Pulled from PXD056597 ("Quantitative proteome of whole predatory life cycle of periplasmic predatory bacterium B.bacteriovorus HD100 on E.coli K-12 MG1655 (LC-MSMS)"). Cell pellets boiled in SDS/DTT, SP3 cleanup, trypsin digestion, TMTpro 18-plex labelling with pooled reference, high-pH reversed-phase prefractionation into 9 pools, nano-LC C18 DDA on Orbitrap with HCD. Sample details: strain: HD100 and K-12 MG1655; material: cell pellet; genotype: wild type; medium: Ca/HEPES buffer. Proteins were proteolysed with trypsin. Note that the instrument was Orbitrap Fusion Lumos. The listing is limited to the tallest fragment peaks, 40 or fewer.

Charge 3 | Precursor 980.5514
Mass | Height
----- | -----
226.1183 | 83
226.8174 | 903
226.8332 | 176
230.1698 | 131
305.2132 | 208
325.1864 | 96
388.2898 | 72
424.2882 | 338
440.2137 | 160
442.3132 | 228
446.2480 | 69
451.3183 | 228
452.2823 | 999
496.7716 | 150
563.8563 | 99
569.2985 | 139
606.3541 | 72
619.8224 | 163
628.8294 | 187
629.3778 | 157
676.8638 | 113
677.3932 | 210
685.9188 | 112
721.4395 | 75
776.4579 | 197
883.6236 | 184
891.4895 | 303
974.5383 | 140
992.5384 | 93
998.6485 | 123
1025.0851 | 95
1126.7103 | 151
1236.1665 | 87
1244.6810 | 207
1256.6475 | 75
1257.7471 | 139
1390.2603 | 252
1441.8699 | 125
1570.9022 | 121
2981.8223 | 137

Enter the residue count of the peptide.
It has 18 residues.

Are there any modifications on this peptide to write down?
Yes, specifically a TMTpro tag on the N-terminus, a TMTpro tag on K17 and a TMTpro tag on K18.

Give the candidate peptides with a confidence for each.
[TMTpro]-FPGAVDTYTIEALMQDK[TMTpro]K[TMTpro] (secure)

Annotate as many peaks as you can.
| m/z | ion |
|---|---|
| 226.1183 | int PGA |
| 305.2132 | tag ion |
| 325.1864 | int PGAV |
| 424.2882 | a1 |
| 440.2137 | int PGAVD |
| 442.3132 | y2 2+ |
| 451.3183 | y1 |
| 452.2823 | b1 |
| 563.8563 | y4 2+ |
| 606.3541 | b3 |
| 629.3778 | y5 2+ |
| 677.3932 | b4 |
| 685.9188 | y6 2+ |
| 721.4395 | y7 2+ |
| 776.4579 | b5 |
| 883.6236 | y2 |
| 891.4895 | b6 |
| 992.5384 | b7 |
| 998.6485 | y3 |
| 1025.0851 | y12 2+ |
| 1126.7103 | y4 |
| 1236.1665 | b17-H2O 2+ |
| 1244.6810 | y17 2+ |
| 1256.6475 | b9 |
| 1257.7471 | y5 |
| 1441.8699 | y7 |
| 1570.9022 | y8 |

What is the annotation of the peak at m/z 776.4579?
m/z 776.4579 is labelled b5, which refers to the first 5 residues (FPGAV), charge 1+.

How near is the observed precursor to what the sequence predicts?
The theoretical value, m/z 980.5505, yields a relative error of +1.0 ppm.